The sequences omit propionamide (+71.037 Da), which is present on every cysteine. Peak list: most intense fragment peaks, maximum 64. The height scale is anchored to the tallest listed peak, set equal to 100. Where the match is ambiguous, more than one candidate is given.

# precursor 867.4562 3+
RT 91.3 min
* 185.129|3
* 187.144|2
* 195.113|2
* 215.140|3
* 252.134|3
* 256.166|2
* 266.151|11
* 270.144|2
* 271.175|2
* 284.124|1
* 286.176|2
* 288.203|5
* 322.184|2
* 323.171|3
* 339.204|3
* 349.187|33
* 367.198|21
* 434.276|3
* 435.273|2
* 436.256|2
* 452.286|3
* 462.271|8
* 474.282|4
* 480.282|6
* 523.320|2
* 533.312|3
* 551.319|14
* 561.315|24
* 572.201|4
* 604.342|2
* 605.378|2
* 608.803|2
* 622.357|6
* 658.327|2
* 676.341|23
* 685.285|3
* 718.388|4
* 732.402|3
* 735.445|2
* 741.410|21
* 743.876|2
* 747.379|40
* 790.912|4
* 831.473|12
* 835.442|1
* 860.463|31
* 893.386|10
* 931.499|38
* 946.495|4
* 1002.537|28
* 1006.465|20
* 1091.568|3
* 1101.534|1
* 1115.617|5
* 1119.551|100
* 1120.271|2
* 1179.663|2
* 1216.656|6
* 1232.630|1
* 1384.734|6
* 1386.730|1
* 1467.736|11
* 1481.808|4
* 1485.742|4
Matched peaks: 288.203 is y2 +LR, 474.282 is y3 +W, 561.315 is y4 +S, 676.341 is y5 +D, 747.379 is y6 +A, 860.463 is y7 +L, 931.499 is y8 +A, 1002.537 is y9 +A, 1115.617 is y10 +L, 1481.808 is y14, 741.410 is y14++, 572.201 is b5, 685.285 is b6 +L, 893.386 is b8 +AH, 1006.465 is b9 +L, 1119.551 is b10 +L, 608.803 is b11++ +P, 1485.742 is b14 +PAT, 835.442 is b16++ +LA, 271.175 is y2-NH3, 658.327 is y5-H2O, 732.402 is y14-H2O++, 1101.534 is b10-H2O, 1467.736 is b14-H2O, 790.912 is b15-H2O++, 185.129 is internal-LA, 187.144 is internal-TL-CO, 195.113 is internal-PP, 215.140 is internal-TL, 252.134 is internal-PAT-H2O, 256.166 is internal-LAA, 266.151 is internal-PPA, 270.144 is internal-PAT, 284.124 is internal-PEG, 286.176 is internal-ATL, 367.198 is internal-PPAT, 435.273 is internal-LAHL, 480.282 is internal-PPATL, 551.319 is internal-PPATLA
Top hit: (ac)-MDPEGLAHLLPPATLAALADSWLR, probability 99%
Mods: acetylation on the N-terminus | Theoretical neutral mass: 2599.3468 Da | Matched intensity: 80% | Cleavages seen: 15 of 23 | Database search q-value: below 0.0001 | Protein: Nicotinate-nucleotide pyrophosphorylase [carboxylating] (QPRT, Q3T063) | Protein positions: 1-24 | Organism: Bos taurus | Observed mass: 2599.347 Da

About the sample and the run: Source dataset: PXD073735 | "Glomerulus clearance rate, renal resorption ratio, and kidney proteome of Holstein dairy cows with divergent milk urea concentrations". The sample was obtained from Bos taurus. Experimental condition: strain: German Holstein; material: kidney cortex and medulla; medium: total mixed ration, 15% crude protein. The proteins had been digested by trypsin. The data come from Q Exactive HF.